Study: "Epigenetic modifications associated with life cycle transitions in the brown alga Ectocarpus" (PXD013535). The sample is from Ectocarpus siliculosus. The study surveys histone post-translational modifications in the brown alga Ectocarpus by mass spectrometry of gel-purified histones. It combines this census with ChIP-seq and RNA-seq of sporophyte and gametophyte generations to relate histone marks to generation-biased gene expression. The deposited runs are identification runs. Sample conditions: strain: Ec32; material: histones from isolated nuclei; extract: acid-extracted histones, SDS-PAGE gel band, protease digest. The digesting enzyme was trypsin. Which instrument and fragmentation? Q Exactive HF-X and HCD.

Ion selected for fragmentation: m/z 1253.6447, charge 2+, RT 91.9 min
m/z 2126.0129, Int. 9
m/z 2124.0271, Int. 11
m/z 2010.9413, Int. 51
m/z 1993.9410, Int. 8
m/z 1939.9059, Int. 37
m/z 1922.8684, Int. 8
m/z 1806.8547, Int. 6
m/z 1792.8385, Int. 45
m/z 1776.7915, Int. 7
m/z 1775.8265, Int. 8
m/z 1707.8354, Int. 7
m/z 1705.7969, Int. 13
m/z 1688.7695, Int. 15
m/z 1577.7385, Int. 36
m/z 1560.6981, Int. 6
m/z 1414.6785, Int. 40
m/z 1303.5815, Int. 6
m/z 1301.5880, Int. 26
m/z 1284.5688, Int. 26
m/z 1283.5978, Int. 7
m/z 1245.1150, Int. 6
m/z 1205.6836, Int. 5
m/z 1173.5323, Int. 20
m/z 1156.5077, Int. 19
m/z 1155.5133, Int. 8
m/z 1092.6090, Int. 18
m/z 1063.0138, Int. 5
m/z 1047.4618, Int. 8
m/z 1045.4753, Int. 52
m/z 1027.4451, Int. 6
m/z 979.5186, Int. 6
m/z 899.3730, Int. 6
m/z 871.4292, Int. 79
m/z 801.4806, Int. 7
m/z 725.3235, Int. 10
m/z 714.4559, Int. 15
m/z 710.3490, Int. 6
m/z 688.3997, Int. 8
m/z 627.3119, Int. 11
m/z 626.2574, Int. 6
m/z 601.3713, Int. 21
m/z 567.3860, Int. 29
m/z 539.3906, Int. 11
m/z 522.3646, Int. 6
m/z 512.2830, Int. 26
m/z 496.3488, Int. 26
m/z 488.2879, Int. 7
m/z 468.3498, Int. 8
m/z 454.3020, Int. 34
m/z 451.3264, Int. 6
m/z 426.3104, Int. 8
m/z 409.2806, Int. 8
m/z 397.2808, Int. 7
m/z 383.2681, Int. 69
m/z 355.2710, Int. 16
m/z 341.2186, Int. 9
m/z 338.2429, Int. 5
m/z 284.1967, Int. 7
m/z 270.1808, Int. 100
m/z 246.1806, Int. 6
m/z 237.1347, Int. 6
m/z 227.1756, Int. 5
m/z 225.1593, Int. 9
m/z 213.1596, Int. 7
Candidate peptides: {"GLVLIAFSQYLQQC[Propionamide]PFDEHVK": "90%"}
PTMs: propionamide on C14; Monoisotopic mass: 2505.2726 Da; Precursor mass error: +0.9 ppm; Explained intensity: 79%; Bond coverage: 16 of 20; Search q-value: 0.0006; Precursor neutral mass: 2505.275 Da
Interpreted peaks:
246.1806 → y2
512.2830 → y4
627.3119 → y5
871.4292 → y7
1045.4753 → y8
1173.5323 → y9
1301.5880 → y10
1414.6785 → y11
1577.7385 → y12
1705.7969 → y13
1792.8385 → y14
1939.9059 → y15
2010.9413 → y16
270.1808 → b3
383.2681 → b4
496.3488 → b5
567.3860 → b6
714.4559 → b7
801.4806 → b8
1092.6090 → b10
1205.6836 → b11
2124.0271 → b18
1155.5133 → y9-H2O
1156.5077 → y9-NH3
1284.5688 → y10-NH3
1560.6981 → y12-NH3
1688.7695 → y13-NH3
1922.8684 → y15-NH3
355.2710 → a4
539.3906 → a6
1245.1150 → precursor-NH3++
213.1596 → internal LV
227.1756 → internal LI
237.1347 → internal HV
397.2808 → internal VLIA
626.2574 → internal PFDEH
725.3235 → internal PFDEHV